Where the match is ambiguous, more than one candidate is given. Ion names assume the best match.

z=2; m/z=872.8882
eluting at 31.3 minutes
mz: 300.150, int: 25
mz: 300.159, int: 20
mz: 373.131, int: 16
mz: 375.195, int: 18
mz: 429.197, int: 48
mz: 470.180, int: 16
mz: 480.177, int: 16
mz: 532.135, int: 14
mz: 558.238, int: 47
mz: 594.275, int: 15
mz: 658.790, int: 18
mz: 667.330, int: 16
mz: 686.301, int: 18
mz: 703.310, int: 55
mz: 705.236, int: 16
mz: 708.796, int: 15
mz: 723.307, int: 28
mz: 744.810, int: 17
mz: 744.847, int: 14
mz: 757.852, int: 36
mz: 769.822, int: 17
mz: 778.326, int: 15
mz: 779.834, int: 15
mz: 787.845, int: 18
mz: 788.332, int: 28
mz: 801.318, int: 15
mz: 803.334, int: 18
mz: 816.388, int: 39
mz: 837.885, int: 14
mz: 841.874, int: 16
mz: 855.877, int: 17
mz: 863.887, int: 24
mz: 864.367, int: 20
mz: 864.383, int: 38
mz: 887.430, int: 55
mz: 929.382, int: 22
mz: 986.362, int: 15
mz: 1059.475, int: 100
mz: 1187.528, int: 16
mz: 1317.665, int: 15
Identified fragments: 429.197 is b(4); 558.238 is b(5); 864.383 is prec-18^2 13C; 863.887 is prec-18^2; 864.367 is prec-17^2; 658.790 is y(10)^2; 1187.528 is y(9); 594.275 is y(9)^2
Candidates, best first:
#1 EALDELC(cam)LMT(ph)REGK | toss-up

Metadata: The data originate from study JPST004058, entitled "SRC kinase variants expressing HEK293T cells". Derived from Homo sapiens. Sample conditions: strain: HEK293T; material: cell lysate; extract: TiO2 phosphopeptide enrichment. Proteins were cut into peptides with trypsin.